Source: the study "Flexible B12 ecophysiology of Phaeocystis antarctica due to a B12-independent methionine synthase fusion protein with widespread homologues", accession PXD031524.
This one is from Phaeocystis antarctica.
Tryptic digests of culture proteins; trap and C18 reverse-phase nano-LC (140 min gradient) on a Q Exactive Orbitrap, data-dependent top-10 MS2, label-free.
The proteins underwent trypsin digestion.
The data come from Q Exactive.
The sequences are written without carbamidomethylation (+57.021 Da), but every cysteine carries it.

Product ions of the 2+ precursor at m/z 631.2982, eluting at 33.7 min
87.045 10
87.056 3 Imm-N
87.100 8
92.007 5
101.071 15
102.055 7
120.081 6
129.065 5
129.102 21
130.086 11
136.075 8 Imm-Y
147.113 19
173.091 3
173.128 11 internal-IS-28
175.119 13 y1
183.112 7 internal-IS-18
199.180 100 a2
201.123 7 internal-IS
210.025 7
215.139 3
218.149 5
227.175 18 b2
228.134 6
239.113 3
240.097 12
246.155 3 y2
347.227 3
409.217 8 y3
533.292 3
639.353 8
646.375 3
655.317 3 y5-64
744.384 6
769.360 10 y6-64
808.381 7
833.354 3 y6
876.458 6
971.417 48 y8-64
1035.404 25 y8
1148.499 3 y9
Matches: {"IISDNYM[+15.9949]YAR": "99%"}
Chemical formula: C55H84N14O18S; From protein: Nucleolar protein 56 (PANT1444_LOCUS14298, A0A7S0EYM4); Precursor neutral mass: 1260.582 Da; Order taken from the database: S3-D4, N5-M7